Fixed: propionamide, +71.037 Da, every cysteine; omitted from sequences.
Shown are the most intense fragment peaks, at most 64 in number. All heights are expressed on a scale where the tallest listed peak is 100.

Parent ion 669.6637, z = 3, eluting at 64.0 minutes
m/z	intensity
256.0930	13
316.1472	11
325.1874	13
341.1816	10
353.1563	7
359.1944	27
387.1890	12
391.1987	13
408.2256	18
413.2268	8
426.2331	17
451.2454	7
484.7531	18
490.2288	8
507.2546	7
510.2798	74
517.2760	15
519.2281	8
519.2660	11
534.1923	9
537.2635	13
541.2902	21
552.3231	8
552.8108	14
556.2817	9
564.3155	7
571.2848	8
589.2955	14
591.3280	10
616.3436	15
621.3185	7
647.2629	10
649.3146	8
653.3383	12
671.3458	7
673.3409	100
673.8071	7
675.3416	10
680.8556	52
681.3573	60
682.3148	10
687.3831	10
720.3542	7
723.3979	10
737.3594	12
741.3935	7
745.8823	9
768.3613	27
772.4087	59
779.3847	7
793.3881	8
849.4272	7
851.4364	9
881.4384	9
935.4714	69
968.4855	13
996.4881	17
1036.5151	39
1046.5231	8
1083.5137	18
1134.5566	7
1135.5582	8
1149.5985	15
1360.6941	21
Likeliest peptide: ASDIMEPNLTYVYPHTR (confidence 99%)
Modifications: none
Calculated mass: 2005.9568 Da
Cleavages seen: 10 of 16
Measured neutral mass: 2005.969 Da
Order taken from the database: S2-I4, M5-E6, P7-N8, H15-R17
Peak identities: 673.3409 y5, 510.2798 y4, 935.4714 y7, 681.3573 y11(2+) 13C, 772.4087 y6, 680.8556 y11(2+), 1036.5151 y8, 359.1944 a4, 1360.6941 y11, 426.2331 int PNLT, 1149.5985 y9, 589.2955 int PNLTY, 256.0930 b3-H2O, 968.4855 y16(2+), 325.1874 int PNL, 387.1890 b4, 316.1472 int SDI, 647.2629 b6, 413.2268 y3

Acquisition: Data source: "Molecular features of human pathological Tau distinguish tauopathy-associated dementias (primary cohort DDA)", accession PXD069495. This sample is of Homo sapiens origin. Experimental condition: material: cerebral cortex; clinical group: Alzheimer disease; extract: sarkosyl-insoluble fraction. enzyme=trypsin. MS instrument: timsTOF Pro.